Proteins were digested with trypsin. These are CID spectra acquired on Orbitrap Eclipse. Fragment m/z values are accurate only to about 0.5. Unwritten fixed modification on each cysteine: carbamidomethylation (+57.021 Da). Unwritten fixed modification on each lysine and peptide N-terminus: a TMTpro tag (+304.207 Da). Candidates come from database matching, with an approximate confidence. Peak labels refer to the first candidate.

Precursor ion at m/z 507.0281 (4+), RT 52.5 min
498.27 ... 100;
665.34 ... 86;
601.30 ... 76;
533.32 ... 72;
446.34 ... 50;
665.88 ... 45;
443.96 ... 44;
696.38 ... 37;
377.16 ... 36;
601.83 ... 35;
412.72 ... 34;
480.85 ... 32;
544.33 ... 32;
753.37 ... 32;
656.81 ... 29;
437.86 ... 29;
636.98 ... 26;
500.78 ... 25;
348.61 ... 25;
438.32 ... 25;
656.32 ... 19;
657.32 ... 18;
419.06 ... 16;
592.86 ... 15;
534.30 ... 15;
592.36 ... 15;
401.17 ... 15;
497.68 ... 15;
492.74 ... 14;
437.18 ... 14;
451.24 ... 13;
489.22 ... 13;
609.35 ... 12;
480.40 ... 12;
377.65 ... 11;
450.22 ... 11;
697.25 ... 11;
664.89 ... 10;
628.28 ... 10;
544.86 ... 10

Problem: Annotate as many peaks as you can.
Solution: 443.96 = y9(3+), 533.32 = b2, 534.30 = b2 M+1, 544.33 = y6(2+), 601.30 = y7(2+), 636.98 = y8(2+), 665.34 = y9(2+), 696.38 = b3, 697.25 = b3 M+1, 753.37 = b4

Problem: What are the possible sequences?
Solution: DLYGANSTEYKR
Match confidence: almost certain

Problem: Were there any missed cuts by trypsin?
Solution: 1: after K11.

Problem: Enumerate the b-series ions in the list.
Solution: b2, b3 and b4.

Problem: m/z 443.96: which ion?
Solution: That's y9(3+) at m/z 443.96, in other words the last 9 residues (GANSTEYKR), charge 3+.